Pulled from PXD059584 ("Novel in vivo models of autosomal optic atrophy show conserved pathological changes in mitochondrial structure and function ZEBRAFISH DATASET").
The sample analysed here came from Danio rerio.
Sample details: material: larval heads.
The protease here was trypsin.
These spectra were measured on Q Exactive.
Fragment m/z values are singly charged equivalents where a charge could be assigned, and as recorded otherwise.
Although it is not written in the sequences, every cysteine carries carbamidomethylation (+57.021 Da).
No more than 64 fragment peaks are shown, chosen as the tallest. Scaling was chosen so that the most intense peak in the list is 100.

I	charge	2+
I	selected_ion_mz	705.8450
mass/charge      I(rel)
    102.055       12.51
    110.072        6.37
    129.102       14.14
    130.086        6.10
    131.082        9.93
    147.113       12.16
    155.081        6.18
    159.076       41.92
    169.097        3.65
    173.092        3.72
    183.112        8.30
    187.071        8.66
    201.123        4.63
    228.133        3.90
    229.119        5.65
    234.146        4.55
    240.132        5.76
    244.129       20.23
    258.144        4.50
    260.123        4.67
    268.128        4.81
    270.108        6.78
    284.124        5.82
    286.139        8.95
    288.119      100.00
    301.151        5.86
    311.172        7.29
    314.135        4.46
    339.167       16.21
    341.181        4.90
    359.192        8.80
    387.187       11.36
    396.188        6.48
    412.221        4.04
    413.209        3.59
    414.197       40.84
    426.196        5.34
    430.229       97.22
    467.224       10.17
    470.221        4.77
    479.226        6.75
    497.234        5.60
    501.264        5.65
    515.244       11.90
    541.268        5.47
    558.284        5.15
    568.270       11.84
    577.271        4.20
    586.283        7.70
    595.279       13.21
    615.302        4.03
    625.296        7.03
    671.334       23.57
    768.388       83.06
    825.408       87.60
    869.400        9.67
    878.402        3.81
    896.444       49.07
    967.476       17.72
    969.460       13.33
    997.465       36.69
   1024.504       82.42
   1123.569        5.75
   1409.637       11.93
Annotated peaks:
147.113: y1 +K
430.229: y4 +PGE
501.264: y5 +A
558.284: y6 +G
671.334: y7 +P(ox)
768.388: y8 +P
825.408: y9 +G
413.209: y9++
896.444: y10 +A
967.476: y11 +A
1024.504: y12 +G
1123.569: y13 +V
159.076: b2 +TG
288.119: b3 +E
387.187: b4 +V
515.244: b6 +GA
586.283: b7 +A
129.102: y1-H2O
130.086: y1-NH3
258.144: y2-H2O
412.221: y4-H2O
270.108: b3-H2O
426.196: b5-H2O
497.234: b6-H2O
568.270: b7-H2O
625.296: b8-H2O
131.082: a2
260.123: a3
359.192: a4
155.081: int GP
169.097: int AP
187.071: int GE
201.123: int EV-CO
228.133: int VGA
229.119: int EV
268.128: int GPP(ox)
284.124: int PGE
286.139: int GEV
339.167: int AGPP(ox)
396.188: int P(ox)GAPG
102.055: imm. E
Peptide: TGEVGAAGPP(ox)GAPGEK
P(correct): 0.90
Modified residues: oxidation on P10; Chemical formula: C59H95N17O23; Monoisotopic mass: 1409.6787 Da; Backbone bonds with an ion: 12 of 15; Taxon: Danio rerio; Measured neutral mass: 1409.675 Da; Residues whose order the peaks leave open: T1-G2, P13-E15